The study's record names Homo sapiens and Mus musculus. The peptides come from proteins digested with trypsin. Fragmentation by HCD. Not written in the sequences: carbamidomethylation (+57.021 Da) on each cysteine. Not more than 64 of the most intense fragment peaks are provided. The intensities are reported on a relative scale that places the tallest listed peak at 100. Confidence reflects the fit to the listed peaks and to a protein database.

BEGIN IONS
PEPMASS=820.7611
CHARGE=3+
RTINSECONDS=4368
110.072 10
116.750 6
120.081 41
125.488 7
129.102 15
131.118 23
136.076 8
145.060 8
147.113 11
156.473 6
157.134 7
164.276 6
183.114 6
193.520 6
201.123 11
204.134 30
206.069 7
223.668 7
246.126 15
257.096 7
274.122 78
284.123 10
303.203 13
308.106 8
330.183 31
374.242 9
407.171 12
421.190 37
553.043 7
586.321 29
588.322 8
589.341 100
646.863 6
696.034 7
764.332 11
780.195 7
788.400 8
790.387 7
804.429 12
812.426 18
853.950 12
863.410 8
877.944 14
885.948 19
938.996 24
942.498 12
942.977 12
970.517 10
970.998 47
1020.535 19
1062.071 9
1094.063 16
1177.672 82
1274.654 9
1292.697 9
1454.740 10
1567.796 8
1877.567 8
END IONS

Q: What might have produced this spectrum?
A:
1) LCFVGLM[+15.9949]SMIDPPRAAVPDAVGK, fairly confident, 85%
2) LCFVGLMSM[+15.9949]IDPPRAAVPDAVGK, doubtful, 5%

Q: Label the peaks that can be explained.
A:
147.113: y1
204.134: y2
303.203: y3
374.242: y4
586.321: y6
1177.672: y12
589.341: y12++
1292.697: y13
812.426: y16++
885.948: y17++
942.498: y18++
970.998: y19++
1020.535: y20++
1094.063: y21++
274.122: b2
421.190: b3
129.102: y1-H2O
853.950: y17-CH4SO++
938.996: y19-CH4SO++
1062.071: y21-CH4SO++
246.126: a2
284.123: internal PDA
308.106: internal CF
120.081: imm F